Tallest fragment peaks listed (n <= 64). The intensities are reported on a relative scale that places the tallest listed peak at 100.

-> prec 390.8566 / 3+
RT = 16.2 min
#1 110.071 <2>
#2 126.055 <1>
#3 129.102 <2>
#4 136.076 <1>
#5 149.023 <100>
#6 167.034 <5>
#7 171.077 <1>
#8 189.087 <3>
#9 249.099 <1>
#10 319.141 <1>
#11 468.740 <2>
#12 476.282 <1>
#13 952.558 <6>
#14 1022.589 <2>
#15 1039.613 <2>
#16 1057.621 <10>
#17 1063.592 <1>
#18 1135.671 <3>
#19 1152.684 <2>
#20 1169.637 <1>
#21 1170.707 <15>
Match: SEEHLKQHY
Confidence: about even, 60%
Lower-ranked matches: anything else, about even, 40%
What each peak is: Imm-H (110.071), Imm-Y (136.076), a2 (189.087), y2 (319.141), y7-H2O^2 (468.740)

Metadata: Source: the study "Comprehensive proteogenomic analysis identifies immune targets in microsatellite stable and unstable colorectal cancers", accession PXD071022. The biological material was derived from Homo sapiens. Experimental condition: material: primary tumor tissue (colon); clinical group: colorectal signet ring cell carcinoma; extract: HLA class I peptides (W6/32 immunoprecipitation). Peptides analyzed as is, no protease digest. MS/MS acquired on Orbitrap Ascend.